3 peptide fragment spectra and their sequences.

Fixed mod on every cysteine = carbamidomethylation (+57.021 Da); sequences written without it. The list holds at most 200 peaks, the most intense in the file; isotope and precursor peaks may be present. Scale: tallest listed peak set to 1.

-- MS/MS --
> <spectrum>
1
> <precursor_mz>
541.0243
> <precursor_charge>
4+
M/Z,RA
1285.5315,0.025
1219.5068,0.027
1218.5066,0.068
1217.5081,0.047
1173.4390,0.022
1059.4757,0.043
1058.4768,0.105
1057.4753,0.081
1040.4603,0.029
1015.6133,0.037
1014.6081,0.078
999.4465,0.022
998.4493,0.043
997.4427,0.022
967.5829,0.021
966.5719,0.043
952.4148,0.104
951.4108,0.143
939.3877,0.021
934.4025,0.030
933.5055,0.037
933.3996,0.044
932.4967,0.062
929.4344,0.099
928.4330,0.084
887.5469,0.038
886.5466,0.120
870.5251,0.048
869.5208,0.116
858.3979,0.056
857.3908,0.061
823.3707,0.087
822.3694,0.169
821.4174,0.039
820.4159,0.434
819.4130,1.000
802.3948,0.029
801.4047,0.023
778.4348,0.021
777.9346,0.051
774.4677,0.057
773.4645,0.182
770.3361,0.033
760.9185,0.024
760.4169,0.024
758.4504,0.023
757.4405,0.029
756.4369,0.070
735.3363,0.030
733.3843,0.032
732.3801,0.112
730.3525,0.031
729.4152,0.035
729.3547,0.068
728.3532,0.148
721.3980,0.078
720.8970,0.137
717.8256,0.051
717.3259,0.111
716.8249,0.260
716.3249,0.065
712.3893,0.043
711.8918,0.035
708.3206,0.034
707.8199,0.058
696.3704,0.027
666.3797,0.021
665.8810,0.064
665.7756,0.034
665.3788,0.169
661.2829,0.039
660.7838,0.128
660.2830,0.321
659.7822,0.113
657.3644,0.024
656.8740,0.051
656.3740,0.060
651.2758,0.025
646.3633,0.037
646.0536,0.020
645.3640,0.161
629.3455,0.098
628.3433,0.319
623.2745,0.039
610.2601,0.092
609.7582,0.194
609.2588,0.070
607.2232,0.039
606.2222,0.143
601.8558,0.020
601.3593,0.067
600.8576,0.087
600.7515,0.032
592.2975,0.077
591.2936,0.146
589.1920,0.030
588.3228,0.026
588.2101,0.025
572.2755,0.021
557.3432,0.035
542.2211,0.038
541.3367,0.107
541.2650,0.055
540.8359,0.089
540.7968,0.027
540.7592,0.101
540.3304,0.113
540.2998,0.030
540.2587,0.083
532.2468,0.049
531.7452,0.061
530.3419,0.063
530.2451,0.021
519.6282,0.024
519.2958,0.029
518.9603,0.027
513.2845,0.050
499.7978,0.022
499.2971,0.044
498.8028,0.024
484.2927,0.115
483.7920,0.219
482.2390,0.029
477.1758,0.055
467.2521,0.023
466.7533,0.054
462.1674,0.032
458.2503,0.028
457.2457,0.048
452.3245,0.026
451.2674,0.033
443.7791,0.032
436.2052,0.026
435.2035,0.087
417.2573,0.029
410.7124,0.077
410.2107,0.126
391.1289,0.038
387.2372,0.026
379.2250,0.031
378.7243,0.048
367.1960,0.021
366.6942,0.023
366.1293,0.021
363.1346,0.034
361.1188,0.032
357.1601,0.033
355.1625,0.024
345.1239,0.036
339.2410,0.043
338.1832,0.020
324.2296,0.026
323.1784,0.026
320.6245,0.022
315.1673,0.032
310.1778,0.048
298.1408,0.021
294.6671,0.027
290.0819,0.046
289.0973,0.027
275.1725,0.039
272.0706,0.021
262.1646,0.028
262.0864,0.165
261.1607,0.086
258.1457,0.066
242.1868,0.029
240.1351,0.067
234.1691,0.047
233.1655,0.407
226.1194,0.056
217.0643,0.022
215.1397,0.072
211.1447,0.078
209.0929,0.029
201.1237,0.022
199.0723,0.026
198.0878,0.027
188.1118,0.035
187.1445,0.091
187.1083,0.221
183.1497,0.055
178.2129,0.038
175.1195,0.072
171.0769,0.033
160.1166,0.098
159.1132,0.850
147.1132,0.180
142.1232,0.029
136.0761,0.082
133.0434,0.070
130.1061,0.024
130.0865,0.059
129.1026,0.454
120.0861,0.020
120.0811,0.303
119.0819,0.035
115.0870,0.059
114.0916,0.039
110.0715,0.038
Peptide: M(ox)NTNEPQESVQIKDLNRK via the M+1 peak - confident
Intensity explained: 28%; Neutral mass: 2160.068 Da (M+1 peak)
Fragment ions: 129.10 (y1-H2O), 628.34 (y5-NH3), 773.46 (y6), 147.11 (y1), 665.38 (y11++), 262.09 (b2), 645.36 (y5), 606.22 (b5), 720.90 (y12-NH3++), 886.55 (y7), 869.52 (y7-NH3), 929.43 (b16++), 629.35 (y5-NH3 13C), 600.86 (y10++), 1014.61 (y8), 721.40 (y12-NH3++ 13C), 756.44 (y6-NH3), 601.36 (y10++ 13C), 665.88 (y11++ 13C), 530.34 (y4), 656.37 (y11-H2O++), 130.09 (y1-NH3), 774.47 (y6 13C), 477.18 (b4), 541.27 (internal-PQESV), 656.87 (y11-H2O++ 13C), 777.93 (y13++), 378.72 (y6-NH3++), 870.53 (y7-NH3 13C), 499.30 (y8-NH3++), 607.22 (b5 13C), 887.55 (y7 13C), 542.22 (b5-CH4SO), 1015.61 (y8 13C), 646.36 (y5 13C), 345.12 (b3-H2O), 557.34 (y9++), 729.42 (y12++), 363.13 (b3), 443.78 (y7++), 315.17 (internal-SVQ), 379.23 (y6-NH3++ 13C), 589.19 (b5-NH3), 417.26 (y3), 519.30 (y13+++ 13C), 757.44 (y6-NH3 13C), 518.96 (y13+++), 198.09 (b2-CH4SO), 387.24 (y6++), 588.21 (b5-H2O), 498.80 (y8-H2O++), 657.36 (y11-H2O++ 13C2), 355.16 (internal-EPQ), 130.11 (y1-H2O 13C), 519.63 (y13+++ 13C2), 758.45 (y6-NH3 13C2), 499.80 (y8-NH3++ 13C), 666.38 (y11++ 13C2), 778.43 (y13++ 13C), 601.86 (y10++ 13C2)

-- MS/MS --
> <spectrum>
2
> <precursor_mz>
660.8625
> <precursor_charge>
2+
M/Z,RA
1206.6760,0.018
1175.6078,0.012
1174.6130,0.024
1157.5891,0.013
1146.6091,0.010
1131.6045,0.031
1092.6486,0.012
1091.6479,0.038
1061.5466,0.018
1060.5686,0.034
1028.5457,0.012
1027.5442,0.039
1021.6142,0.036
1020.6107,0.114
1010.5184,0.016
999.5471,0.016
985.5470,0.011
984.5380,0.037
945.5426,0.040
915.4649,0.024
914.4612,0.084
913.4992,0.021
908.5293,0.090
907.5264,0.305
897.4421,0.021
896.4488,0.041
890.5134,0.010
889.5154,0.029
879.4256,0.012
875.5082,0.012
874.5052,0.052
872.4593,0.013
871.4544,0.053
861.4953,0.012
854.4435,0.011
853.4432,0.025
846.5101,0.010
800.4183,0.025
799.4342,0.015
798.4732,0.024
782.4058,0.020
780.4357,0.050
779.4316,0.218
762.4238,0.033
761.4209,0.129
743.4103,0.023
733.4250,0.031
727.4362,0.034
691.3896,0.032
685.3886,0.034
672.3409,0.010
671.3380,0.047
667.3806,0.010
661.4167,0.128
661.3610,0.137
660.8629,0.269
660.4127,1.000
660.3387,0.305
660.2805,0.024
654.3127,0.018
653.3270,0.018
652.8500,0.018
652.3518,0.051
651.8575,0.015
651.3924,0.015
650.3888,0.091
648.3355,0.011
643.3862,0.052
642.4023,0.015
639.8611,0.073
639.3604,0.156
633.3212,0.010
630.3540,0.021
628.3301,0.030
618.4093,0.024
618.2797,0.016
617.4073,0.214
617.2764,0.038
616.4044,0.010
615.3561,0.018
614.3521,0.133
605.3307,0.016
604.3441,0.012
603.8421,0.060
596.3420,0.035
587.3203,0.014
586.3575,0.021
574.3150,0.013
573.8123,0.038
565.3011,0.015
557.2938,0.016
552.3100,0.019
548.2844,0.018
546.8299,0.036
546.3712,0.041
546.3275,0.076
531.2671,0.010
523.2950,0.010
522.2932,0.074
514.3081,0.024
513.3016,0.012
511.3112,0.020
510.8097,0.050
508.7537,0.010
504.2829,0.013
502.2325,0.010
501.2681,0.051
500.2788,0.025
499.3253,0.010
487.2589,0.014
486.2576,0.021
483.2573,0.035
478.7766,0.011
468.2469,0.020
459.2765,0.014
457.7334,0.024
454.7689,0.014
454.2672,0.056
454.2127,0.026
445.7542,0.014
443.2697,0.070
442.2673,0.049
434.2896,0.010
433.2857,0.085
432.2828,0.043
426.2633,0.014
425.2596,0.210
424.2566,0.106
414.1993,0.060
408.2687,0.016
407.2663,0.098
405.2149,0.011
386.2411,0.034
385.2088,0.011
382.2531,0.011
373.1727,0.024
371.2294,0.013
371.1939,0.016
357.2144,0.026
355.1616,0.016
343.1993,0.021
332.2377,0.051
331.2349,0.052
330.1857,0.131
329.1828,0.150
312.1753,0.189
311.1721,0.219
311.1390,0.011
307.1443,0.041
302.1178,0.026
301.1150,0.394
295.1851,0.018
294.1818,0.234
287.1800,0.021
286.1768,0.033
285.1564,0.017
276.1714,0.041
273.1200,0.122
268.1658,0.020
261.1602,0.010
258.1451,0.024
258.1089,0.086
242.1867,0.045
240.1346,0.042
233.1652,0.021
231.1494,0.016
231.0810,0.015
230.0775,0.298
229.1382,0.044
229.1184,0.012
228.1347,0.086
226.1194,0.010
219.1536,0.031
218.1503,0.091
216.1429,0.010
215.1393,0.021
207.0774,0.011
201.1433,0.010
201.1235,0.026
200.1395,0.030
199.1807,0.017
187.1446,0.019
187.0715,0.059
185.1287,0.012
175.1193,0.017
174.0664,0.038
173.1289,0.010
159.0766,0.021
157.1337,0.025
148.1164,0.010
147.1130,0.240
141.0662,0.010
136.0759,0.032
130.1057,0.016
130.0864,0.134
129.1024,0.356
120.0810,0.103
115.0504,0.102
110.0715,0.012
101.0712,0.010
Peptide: (ac)-ADALKEKDIFK via the M+1 peak - probable
Intensity explained: 30%; Neutral mass: 1319.710 Da (M+1 peak)
Fragment ions: 129.10 (y1-H2O), 907.53 (y7), 147.11 (y1), 294.18 (y2), 779.43 (y6), 130.09 (y1-NH3), 761.42 (y6-H2O), 1020.61 (y8), 120.08 (Imm-F), 407.27 (y3), 650.39 (y5), 908.53 (y7 13C), 546.33 (y9++), 522.29 (y4), 603.84 (y10++), 454.27 (y7++), 501.27 (internal-KEKD), 652.35 (prec-NH3++ 13C), 510.81 (y8++), 780.44 (y6 13C), 442.27 (internal-ALKE), 276.17 (y2-H2O), 1091.65 (y9), 546.83 (y9++ 13C), 1021.61 (y8 13C), 386.24 (internal-KEK), 762.42 (y6-H2O 13C), 889.52 (y7-H2O), 357.21 (internal-KDI), 373.17 (internal-EKD), 486.26 (internal-EKDI), 511.31 (y8++ 13C), 652.85 (prec-NH3++ 13C2), 295.19 (y2 13C), 1206.68 (y10), 355.16 (internal-EKD-H2O), 130.11 (y1-H2O 13C), 408.27 (y3 13C), 651.86 (prec-NH3++), 651.39 (y5 13C), 454.77 (y7++ 13C), 445.75 (y7-NH3++), 487.26 (internal-EKDI 13C), 371.23 (internal-LKE), 504.28 (y4-H2O), 604.34 (y10++ 13C), 1092.65 (y9 13C), 523.30 (y4 13C), 890.51 (y7-H2O 13C), 499.33 (internal-LKEK), 148.12 (y1 13C)

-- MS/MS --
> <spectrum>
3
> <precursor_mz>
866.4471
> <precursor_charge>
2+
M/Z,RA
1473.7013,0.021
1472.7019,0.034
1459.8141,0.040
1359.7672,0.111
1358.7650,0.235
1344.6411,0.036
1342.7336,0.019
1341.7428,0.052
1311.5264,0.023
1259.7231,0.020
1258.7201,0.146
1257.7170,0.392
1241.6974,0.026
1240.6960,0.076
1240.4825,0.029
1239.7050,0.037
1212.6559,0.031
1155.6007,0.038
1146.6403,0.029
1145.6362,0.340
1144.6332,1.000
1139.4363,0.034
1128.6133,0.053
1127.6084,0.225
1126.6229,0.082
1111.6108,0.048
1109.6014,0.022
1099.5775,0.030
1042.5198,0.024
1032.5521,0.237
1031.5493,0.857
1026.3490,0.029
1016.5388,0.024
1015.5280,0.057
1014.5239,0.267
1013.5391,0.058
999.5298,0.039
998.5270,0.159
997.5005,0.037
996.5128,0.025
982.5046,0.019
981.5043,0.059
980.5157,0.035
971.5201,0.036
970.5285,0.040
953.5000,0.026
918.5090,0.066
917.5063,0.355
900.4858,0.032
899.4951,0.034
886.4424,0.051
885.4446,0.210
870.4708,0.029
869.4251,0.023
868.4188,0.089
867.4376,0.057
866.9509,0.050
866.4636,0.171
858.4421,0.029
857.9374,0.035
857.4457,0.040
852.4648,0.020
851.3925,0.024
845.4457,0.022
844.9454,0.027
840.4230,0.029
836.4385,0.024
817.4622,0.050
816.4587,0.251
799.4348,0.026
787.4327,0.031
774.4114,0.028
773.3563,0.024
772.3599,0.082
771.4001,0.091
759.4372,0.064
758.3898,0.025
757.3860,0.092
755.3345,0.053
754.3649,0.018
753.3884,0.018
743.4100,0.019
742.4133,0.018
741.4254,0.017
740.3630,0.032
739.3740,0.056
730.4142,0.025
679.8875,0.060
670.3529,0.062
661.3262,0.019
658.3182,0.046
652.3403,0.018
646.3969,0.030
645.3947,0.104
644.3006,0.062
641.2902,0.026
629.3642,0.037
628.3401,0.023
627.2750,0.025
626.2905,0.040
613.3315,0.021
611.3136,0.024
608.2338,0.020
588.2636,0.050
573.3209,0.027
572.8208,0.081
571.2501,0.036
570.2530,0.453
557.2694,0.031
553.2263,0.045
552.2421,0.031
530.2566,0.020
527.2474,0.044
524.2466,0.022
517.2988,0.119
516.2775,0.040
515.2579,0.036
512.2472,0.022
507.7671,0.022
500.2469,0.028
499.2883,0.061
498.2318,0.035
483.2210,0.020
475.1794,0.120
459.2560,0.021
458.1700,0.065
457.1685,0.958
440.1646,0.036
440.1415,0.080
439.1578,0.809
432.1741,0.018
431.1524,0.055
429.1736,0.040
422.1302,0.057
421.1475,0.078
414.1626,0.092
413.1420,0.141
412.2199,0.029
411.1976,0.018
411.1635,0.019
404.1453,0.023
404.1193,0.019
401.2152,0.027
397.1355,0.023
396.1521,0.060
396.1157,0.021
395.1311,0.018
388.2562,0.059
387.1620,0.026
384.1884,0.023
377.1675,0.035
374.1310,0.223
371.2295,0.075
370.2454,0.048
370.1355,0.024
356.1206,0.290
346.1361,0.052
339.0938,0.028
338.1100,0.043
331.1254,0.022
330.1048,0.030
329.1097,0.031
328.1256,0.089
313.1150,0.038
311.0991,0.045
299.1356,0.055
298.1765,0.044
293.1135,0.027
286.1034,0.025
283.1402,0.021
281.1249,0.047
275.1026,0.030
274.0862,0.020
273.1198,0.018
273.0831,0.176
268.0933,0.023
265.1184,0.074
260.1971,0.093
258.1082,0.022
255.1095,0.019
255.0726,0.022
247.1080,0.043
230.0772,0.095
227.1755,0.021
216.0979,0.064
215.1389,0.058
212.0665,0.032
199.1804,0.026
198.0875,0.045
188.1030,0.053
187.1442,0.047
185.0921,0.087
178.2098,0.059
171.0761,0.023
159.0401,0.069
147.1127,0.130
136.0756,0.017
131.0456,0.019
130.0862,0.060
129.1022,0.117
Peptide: (ac)-DN(deam)TTIINTGNKEQIK - probable
Intensity explained: 47%; Neutral mass: 1730.880 Da
Fragment ions: 1144.63 (y10), 1031.55 (y9), 1257.72 (y11), 917.51 (y8), 1145.64 (y10 13C), 1014.52 (y9-NH3), 816.46 (y7), 1032.55 (y9 13C), 1358.77 (y12), 1127.61 (y10-NH3), 1258.72 (y11 13C), 147.11 (y1), 517.30 (y4), 129.10 (y1-H2O), 1359.77 (y12 13C), 645.39 (y5), 260.20 (y2), 1126.62 (y10-H2O), 572.82 (y10++), 1240.70 (y11-NH3), 371.23 (y3-NH3), 918.51 (y8 13C), 759.44 (y6), 216.10 (internal-NT), 499.29 (y4-H2O), 679.89 (y12++), 130.09 (y1-NH3), 388.26 (y3), 215.14 (internal-TI), 1013.54 (y9-H2O), 1015.53 (y9-NH3 13C), 188.10 (internal-NT-CO), 1128.61 (y10-NH3 13C), 1341.74 (y12-NH3), 817.46 (y7 13C), 370.25 (y3-H2O), 187.14 (internal-TI-CO), 198.09 (internal-NT-H2O), 516.28 (y9++), 857.45 (prec-H2O++), 1459.81 (y13), 629.36 (y11++), 1239.71 (y11-H2O), 1344.64 (b12), 857.94 (prec-H2O++ 13C), 1472.70 (b13), 899.50 (y8-H2O), 900.49 (y8-NH3), 646.40 (y5 13C), 858.44 (prec-H2O++ 13C2), 1146.64 (y10 13C2), 500.25 (internal-NKEQ), 573.32 (y10++ 13C), 401.22 (internal-TGNK), 387.16 (internal-NTGN), 199.18 (internal-II-CO), 799.43 (y7-NH3), 1241.70 (y11-NH3 13C), 730.41 (y13++), 1016.54 (y9-NH3 13C2), 258.11 (internal-EQ), 507.77 (y9-NH3++), 227.18 (internal-II), 1473.70 (b13 13C), 459.26 (y8++), 1259.72 (y11 13C2), 255.11 (internal-NTG-H2O), 1342.73 (y12-NH3 13C), 742.41 (y6-NH3), 273.12 (internal-NTG), 741.43 (y6-H2O)

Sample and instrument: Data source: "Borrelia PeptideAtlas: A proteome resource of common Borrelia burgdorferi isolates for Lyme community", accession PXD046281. The origin of the sample is Borreliella burgdorferi. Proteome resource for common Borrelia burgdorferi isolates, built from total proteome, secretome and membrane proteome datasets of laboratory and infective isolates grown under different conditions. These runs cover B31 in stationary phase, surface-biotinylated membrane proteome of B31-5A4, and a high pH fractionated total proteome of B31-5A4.